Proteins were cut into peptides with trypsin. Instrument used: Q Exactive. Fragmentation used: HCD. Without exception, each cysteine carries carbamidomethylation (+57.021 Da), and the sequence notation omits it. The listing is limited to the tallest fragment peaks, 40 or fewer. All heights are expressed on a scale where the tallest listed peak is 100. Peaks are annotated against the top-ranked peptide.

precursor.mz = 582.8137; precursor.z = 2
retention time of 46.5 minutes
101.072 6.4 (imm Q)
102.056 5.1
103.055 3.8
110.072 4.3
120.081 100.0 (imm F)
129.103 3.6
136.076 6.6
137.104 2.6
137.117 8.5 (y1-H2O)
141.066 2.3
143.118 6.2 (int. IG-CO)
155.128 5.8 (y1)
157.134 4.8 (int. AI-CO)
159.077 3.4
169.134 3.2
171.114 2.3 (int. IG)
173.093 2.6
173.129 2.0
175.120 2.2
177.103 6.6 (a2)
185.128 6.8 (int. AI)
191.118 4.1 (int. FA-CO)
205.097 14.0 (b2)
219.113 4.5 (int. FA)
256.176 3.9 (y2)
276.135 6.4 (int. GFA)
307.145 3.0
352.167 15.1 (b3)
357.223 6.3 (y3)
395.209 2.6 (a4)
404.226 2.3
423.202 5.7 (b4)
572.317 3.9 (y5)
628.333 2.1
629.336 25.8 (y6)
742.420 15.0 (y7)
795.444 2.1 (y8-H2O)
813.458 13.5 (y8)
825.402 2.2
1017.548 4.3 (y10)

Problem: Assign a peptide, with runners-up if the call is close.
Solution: FGFAIGSQTTK[Label:13C(6)15N(2)] (firm)

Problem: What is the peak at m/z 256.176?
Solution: m/z 256.176 is identified as y2, representing the last 2 residues (TK), charge 1+.